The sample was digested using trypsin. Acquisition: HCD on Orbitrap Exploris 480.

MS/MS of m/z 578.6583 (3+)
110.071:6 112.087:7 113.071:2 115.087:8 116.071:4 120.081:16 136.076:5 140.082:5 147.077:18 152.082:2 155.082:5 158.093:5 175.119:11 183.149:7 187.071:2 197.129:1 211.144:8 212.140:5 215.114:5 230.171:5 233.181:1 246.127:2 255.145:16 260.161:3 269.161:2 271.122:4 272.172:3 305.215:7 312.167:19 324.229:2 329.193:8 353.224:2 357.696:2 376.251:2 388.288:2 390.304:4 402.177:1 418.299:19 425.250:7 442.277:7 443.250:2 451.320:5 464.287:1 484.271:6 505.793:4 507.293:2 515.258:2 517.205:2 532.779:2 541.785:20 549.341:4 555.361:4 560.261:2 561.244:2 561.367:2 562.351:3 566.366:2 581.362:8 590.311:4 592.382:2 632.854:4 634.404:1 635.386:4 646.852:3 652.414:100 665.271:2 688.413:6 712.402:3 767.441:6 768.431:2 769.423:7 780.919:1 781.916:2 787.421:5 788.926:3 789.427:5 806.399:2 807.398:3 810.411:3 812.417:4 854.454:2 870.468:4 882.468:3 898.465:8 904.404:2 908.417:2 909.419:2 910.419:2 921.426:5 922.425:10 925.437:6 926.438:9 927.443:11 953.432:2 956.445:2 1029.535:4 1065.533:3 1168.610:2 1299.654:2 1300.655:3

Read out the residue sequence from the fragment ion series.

A neutral mass of 1732.953 Da follows from the precursor at m/z 578.6583 with charge 3+.

y ions in order from the C-terminus, measured from water plus a proton (19.018):
y1 175.119: +156.101 = R
y2 272.172: +97.053 = P
y3 329.193: +57.021 = G
y4 442.277: +113.084 = L/I
y5 555.361: +113.084 = L/I
y6 652.414: +97.053 = P
y7 767.441: +115.027 = D
y8 882.468: +115.027 = D
y9 1029.535: +147.067 = F
The gap from the last y ion to the whole peptide (MH+) is 704.43, which corresponds to a stretch of undetermined residues

b ladder (N-terminus first), start = proton (1.007):
b1 418.299: +417.292 = L/I with the terminal +304.21
b2 549.341: +131.042 = M

From b 549.341, y 1029.535 and the neutral mass: 156.09 = R

Result: [+304.2071]-LMRFDDPLLGPR, 1732.962 Da (calculated). The masses do not tell L from I, so that choice is not read from the ladders.

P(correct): 99%
Fragment assignments:
  112.087 imm R-NH3
  120.081 imm F
  155.082 internal GP
  158.093 y1-NH3
  175.119 y1
  183.149 internal PL-CO
  211.144 internal PL
  255.145 y2-NH3
  272.172 y2
  305.215 tag ion
  312.167 y3-NH3
  324.229 internal PLL
  329.193 y3
  353.224 b3^2+
  390.304 a1
  418.299 b1
  425.250 y4-NH3
  442.277 y4
  484.271 b5^2+
  532.779 b6-H2O^2+
  541.785 b6^2+
  549.341 b2
  555.361 y5
  590.311 b7^2+
  635.386 y6-NH3
  646.852 b8^2+
  652.414 y6
  688.413 b3-NH3
  767.441 y7
  882.468 y8
  1029.535 y9
  1065.533 b6-NH3
  1168.610 y10-NH3
  1299.654 y11-NH3
  1300.655 y11-NH3 13C